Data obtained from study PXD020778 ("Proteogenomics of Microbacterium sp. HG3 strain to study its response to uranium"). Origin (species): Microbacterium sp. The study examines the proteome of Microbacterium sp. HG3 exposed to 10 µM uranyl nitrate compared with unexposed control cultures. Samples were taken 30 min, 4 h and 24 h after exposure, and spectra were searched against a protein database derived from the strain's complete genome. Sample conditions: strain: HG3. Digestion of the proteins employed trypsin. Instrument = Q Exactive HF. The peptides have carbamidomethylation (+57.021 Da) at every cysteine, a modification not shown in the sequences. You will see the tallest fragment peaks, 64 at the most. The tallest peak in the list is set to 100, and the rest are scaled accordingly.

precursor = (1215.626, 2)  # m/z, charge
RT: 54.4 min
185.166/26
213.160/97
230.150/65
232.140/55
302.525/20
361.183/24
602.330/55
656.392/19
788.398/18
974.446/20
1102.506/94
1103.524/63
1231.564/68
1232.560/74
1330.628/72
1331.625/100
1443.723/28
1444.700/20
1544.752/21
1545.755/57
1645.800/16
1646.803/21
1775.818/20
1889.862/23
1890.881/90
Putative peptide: VIVTKDETTIVEGAGEADQIEGR
How sure: near certain
Mods: none; Elemental formula: C102H172N28O40; Calculated monoisotopic mass: 2429.2286 Da; Intensity explained: 77%; Bond coverage: 14 of 22; Observed mass: 2429.237 Da
Labelled peaks:
232.140,y_2
361.183,y_3
602.330,y_5
788.398,y_7
974.446,y_9
1102.506,y_11
1231.564,y_12
1330.628,y_13
1443.723,y_14
1544.752,y_15
1645.800,y_16
1889.862,y_18
213.160,b_2
656.392,b_6
185.166,a_2
230.150,int. TK
1232.560,y_12 isotope
1331.625,y_13 isotope
1646.803,y_16 isotope